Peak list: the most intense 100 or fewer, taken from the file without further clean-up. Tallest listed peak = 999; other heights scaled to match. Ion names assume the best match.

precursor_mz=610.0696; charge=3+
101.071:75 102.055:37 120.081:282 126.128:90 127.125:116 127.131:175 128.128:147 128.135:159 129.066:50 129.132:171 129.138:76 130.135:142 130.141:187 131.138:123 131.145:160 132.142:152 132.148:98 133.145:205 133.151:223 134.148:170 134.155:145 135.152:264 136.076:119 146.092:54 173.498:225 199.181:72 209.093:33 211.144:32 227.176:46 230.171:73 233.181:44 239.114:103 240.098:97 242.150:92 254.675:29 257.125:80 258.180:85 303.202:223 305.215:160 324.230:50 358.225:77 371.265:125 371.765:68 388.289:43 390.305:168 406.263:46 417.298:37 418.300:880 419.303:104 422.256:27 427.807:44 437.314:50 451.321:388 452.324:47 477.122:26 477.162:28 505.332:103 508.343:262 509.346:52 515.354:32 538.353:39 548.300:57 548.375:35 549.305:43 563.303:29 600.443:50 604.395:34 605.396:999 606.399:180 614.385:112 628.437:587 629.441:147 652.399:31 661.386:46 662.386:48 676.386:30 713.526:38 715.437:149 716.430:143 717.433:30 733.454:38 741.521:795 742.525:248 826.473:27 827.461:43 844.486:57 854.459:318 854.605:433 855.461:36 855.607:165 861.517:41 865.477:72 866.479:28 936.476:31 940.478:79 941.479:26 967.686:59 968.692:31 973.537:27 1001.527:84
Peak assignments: 101.071 (immonium Q), 126.128 (reporter ion), 127.125 (reporter ion), 127.131 (reporter ion), 128.128 (reporter ion), 128.135 (reporter ion), 129.132 (reporter ion), 129.138 (reporter ion), 130.135 (reporter ion), 130.141 (reporter ion), 131.138 (reporter ion), 131.145 (reporter ion), 132.142 (reporter ion), 132.148 (reporter ion), 133.145 (reporter ion), 133.151 (reporter ion), 134.148 (reporter ion), 134.155 (reporter ion), 135.152 (reporter ion), 199.181 (internal IL-CO), 211.144 (internal PI), 227.176 (internal IL), 242.150 (internal IQ), 254.675 (y2++), 257.125 (internal QQ), 303.202 (y3++), 305.215 (intact tag), 324.230 (internal PIL), 390.305 (a1), 418.300 (b1), 419.303 (b1 isotope), 437.314 (internal PILL), 451.321 (y1), 452.324 (y1 isotope), 508.343 (y2), 509.346 (y2 isotope), 515.354 (b2), 600.443 (a3), 604.395 (precursor-NH3+++), 605.396 (y3), 606.399 (y3 isotope), 628.437 (b3), 629.441 (b3 isotope), 713.526 (a4), 716.430 (y4-NH3), 717.433 (y4-NH3 isotope), 733.454 (y4), 741.521 (b4), 742.525 (b4 isotope), 844.486 (y5-NH3), 854.605 (b5), 855.607 (b5 isotope), 861.517 (y5), 967.686 (b6), 968.692 (b6 isotope)
Proposed peptides: {"[TMTpro]-IPILLIQQPGK[TMTpro]": "near certain"}
Modifications: a TMTpro tag on the N-terminus and a TMTpro tag on K11 | Calculated monoisotopic mass: 1827.1843 Da | Matched intensity: 75% | Cleavages seen: 10 of 10 | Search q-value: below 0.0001 | Measured neutral mass: 1827.187 Da | Residues the ladder does not order: none

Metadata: Species sampled: Mus musculus. Proteins were subjected to digestion with trypsin. Spectra were recorded on Orbitrap Fusion using HCD fragmentation.